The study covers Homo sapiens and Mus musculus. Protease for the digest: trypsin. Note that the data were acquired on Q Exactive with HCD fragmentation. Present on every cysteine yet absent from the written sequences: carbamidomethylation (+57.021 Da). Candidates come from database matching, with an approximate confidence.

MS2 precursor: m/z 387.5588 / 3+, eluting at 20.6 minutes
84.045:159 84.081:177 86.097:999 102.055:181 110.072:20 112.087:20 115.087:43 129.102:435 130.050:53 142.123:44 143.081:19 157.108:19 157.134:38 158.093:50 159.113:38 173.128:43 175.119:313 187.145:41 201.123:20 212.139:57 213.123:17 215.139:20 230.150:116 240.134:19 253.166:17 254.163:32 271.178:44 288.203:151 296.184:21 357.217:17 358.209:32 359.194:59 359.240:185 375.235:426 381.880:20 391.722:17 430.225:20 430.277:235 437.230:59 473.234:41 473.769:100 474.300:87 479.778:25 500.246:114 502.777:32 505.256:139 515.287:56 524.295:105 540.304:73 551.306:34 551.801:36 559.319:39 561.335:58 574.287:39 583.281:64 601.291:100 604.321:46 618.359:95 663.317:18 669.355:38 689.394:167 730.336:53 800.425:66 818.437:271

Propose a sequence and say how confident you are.
ITKEAGSVSLR - 99%

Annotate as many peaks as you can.
84.045 = imm E-H2O; 84.081 = imm K-NH3; 86.097 = imm L/I; 102.055 = imm E; 112.087 = imm R-NH3; 157.108 = y(1)-H2O; 158.093 = y(1)-NH3; 173.128 = int. SL-CO; 175.119 = y(1); 187.145 = a(2); 201.123 = int. SL; 212.139 = int. TK-H2O; 215.139 = b(2); 230.150 = int. TK; 271.178 = y(2)-NH3; 288.203 = y(2); 358.209 = y(3)-NH3; 359.194 = int. TKE; 375.235 = y(3); 381.880 = p-NH3^3; 473.769 = y(9)^2; 474.300 = y(4); 515.287 = y(10)-H2O^2; 524.295 = y(10)^2; 561.335 = y(5); 618.359 = y(6); 669.355 = b(7)-H2O; 689.394 = y(7); 800.425 = y(8)-H2O; 818.437 = y(8)
Looks chimeric with: LRDDTEAAIR (3+), giving 359.240 = y(3); 430.277 = y(4); 500.246 = b(4); 559.319 = y(5); 601.291 = b(5); 730.336 = b(6)